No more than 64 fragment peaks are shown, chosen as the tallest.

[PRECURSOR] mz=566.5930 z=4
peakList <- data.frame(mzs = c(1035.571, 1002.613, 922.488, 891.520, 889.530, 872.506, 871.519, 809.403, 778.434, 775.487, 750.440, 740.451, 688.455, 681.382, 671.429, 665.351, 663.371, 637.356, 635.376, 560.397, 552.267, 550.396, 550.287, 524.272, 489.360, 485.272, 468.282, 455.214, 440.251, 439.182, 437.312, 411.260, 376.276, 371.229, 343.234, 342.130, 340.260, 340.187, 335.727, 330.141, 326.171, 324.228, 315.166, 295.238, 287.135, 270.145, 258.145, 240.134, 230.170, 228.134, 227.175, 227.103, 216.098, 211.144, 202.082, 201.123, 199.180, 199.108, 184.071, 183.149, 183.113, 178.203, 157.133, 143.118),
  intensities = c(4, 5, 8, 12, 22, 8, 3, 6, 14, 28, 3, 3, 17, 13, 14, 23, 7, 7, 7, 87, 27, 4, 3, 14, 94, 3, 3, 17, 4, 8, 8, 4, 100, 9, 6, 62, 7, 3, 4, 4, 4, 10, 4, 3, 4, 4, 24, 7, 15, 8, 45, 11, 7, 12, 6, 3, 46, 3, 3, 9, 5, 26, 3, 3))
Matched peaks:
internal IS-H2O 183.11
internal LP-CO 183.15
internal NS-H2O 184.07
internal PE-CO 199.11
a2+ 199.18
internal IS 201.12
internal NS 202.08
internal LP 211.14
internal SQ 216.10
internal PE 227.10
b2+ 227.18
internal LN 228.13
whole tag 230.17
internal ISG-H2O 240.13
internal ISG 258.15
internal SQA 287.14
internal LNS 315.17
internal LLP 324.23
internal DPL 326.17
internal NSQ 330.14
internal LPE 340.19
b3+ 340.26
internal PED 342.13
internal LISG 371.23
y1+ 376.28
internal PLIS 411.26
b4+ 437.31
internal PEDP 439.18
internal LPED 455.21
internal PLISG 468.28
y2+ 489.36
internal PEDPL 552.27
y3+ 560.40
b6-H2O+ 663.37
internal PEDPLI 665.35
y4-NH3+ 671.43
b6+ 681.38
y4+ 688.46
a7+ 750.44
y5+ 775.49
b7+ 778.43
y6-H2O+ 871.52
y6-NH3+ 872.51
y6+ 889.53
b8+ 891.52
y7+ 1002.61
Interpretation: LLLPEDPLISGLLNSQALK(+229.16)
Posterior probability: 99%
PTMs: a TMT 6/10/11-plex tag on K19
Elemental formula: C101[13C]4H180N23[15N]O30
Calculated monoisotopic mass: 2262.3402 Da
Precursor error: +1.2 ppm
Intensity explained: 88%
From protein: Fatty acid synthase (Fasn, P19096)
Position in protein: 1202-1220
Taxon: Mus musculus

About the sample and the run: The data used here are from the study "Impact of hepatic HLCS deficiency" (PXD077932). This one is from Mus musculus. Conditions of this sample: run type: fraction series; material: liver; genotype: Hlcs floxed; time: 24 h fasted; tmt mix: eGFP-injected control and iCre-injected Hlcs liver knockout; fraction: 11. Digest: trypsin. Which instrument and fragmentation? Orbitrap Fusion Lumos and HCD.